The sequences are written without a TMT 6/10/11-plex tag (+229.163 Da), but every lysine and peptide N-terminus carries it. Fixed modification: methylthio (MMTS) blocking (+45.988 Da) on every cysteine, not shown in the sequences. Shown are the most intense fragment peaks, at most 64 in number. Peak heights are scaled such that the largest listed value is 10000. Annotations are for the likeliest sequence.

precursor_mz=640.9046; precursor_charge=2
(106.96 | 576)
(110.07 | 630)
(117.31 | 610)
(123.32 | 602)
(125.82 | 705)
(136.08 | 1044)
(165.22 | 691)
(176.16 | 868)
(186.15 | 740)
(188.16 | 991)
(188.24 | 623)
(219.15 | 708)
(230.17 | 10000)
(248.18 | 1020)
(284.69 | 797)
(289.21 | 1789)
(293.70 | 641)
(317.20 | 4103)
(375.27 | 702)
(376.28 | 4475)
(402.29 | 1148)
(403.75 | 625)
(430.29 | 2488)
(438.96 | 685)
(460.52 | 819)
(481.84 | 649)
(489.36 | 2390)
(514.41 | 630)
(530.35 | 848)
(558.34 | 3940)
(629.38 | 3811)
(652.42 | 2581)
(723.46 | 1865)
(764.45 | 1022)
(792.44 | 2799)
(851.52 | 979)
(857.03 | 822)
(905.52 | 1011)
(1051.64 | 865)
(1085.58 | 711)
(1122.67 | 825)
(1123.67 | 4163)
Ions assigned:
* 376.28 = y1
* 489.36 = y2
* 652.42 = y3
* 723.46 = y4
* 851.52 = y5
* 317.20 = b1
* 430.29 = b2
* 558.34 = b3
* 629.38 = b4
* 792.44 = b5
* 905.52 = b6
* 289.21 = a1
* 402.29 = a2
* 530.35 = a3
* 764.45 = a5
* 136.08 = immonium Y
* 230.17 = intact tag
Peptide call: SLQAYLK
How sure: 99%
Not ruled out: none
Calculated mass: 1279.7906 Da; Precursor mass error: +3.2 ppm; Share of listed intensity explained: 68%; Protein: Enoyl-CoA delta isomerase 1, mitochondrial (ECI1, G1U0Y6); Residues: 230-236; Measured neutral mass: 1279.795 Da; Order not fixed by the main ion series: none

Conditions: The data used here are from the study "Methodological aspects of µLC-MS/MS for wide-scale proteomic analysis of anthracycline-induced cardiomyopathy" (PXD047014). The sample was sourced from Oryctolagus cuniculus. Protease for the digest: trypsin. Acquisition: HCD on Q Exactive.